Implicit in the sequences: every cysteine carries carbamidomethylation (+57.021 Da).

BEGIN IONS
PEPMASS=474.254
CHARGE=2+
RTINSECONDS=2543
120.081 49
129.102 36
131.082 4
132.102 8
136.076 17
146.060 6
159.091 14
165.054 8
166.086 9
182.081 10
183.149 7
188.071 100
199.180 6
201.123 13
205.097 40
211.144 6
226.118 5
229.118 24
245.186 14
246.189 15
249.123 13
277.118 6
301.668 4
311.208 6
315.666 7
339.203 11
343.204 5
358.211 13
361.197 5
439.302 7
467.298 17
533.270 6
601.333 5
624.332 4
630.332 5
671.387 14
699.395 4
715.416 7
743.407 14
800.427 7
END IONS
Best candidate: FEKAGPIW
P(correct): 0.99
Other possibilities: none close
Modified residues: none; Chemical formula: C47H66N10O11; Theoretical neutral mass: 946.4913 Da; Explained intensity: 35%; Backbone bonds with an ion: 5 of 7; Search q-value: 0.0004
Annotated peaks:
immonium F 120.081
immonium W 159.091
y1 205.097
AGP internal 226.118
a2 249.123
b2 277.118
b6++ 315.666
AGPI internal 339.203
b5 533.270
y6 671.387
a7 715.416
b7 743.407
y7 800.427

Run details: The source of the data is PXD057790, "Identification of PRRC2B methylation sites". Origin (species): Homo sapiens. The study asks whether arginines in the RG-rich regions of the human RNA-binding protein PRRC2B are methylated. HA-tagged PRRC2B was immunoprecipitated from transfected HEK 293T cells, digested with chymotrypsin and analysed by LC-MS/MS to map methylated arginines. Sample details: strain: HEK 293T; extract: chymotrypsin digest. Digested with chymotrypsin. Acquisition: HCD on Q Exactive.